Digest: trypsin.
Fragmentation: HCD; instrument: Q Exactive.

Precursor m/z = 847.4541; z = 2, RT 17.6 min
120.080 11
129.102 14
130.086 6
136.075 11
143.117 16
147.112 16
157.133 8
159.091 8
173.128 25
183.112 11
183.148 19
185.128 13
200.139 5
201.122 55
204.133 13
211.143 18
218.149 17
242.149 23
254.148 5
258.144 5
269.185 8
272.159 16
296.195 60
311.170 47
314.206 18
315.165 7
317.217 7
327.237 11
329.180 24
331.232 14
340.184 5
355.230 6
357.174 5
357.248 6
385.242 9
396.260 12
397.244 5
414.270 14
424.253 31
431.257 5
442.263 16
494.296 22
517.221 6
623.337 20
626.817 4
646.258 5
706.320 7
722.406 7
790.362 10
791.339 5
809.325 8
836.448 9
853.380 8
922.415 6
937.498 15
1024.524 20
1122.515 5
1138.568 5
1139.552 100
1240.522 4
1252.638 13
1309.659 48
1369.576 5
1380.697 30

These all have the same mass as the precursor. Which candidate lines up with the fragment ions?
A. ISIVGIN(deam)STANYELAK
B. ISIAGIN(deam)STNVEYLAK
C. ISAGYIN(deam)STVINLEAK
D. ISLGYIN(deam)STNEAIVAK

It is B, ISIAGIN(deam)STNVEYLAK. Totals of matched b and y ions: 7 for A, 18 for B, 5 for C and 6 for D.

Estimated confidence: almost certain
Explained peaks: 147.112 [y1], 218.149 [y2], 331.232 [y3], 494.296 [y4], 623.337 [y5], 722.406 [y6], 836.448 [y7], 937.498 [y8], 1024.524 [y9], 1139.552 [y10], 1252.638 [y11], 626.817 [y11 2+], 1309.659 [y12], 1380.697 [y13], 201.122 [b2], 314.206 [b3], 385.242 [b4], 442.263 [b5], 129.102 [y1-H2O], 130.086 [y1-NH3], 200.139 [y2-H2O], 183.112 [b2-H2O], 296.195 [b3-H2O], 424.253 [b5-H2O], 173.128 [a2], 357.248 [a4], 414.270 [a5], 157.133 [IA-CO internal], 185.128 [IA internal], 242.149 [IAG internal], 254.148 [SIA-H2O internal], 272.159 [SIA internal], 315.165 [TNV internal], 329.180 [SIAG internal], 355.230 [IAGI internal], 357.174 [AGIN(deam) internal], 136.075 [immonium Y]